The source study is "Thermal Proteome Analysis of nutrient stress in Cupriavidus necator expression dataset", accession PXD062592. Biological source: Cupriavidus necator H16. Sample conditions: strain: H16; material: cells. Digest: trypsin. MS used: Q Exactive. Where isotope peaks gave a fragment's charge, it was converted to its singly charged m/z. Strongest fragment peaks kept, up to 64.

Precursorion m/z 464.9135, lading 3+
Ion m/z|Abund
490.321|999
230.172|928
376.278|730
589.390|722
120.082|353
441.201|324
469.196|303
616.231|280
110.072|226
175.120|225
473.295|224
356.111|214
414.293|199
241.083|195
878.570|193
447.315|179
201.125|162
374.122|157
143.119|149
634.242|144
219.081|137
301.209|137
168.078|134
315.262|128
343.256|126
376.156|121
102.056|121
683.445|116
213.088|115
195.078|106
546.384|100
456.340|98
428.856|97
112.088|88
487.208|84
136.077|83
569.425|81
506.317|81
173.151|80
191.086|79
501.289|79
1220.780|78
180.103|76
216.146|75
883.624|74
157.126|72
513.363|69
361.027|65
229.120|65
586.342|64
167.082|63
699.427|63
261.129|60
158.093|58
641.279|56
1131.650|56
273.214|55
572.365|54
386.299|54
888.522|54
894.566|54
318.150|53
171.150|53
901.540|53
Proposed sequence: EEDIM[Oxidation]AVVNK[TMT6plex]
Confidence: very high, 99%
Other possibilities: -
Mods: oxidation on M5 and a TMT 6/10/11-plex tag on K10; Calculated mass: 1391.7169 Da; Explained intensity: 56%; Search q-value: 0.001; From protein: Co-chaperonin GroES (groES, Q0KDR8); Location: 87-96; Species: Cupriavidus necator
Explained peaks:
a(1)	102.056
internal M[Oxidation]A-CO	191.086
internal DI-CO	201.125
internal M[Oxidation]A	219.081
internal DI	229.120
intact tag	230.172
b(2)-H2O	241.083
internal IM[Oxidation]	261.129
internal M[Oxidation]AV	318.150
b(3)-H2O	356.111
b(3)	374.122
internal DIM[Oxidation]	376.156
y(1)	376.278
b(4)-H2O	469.196
y(2)-NH3	473.295
b(4)	487.208
y(2)	490.321
y(3)-NH3	572.365
y(3)	589.390
b(5)-H2O	616.231
b(5)	634.242
b(6)-CH4SO	641.279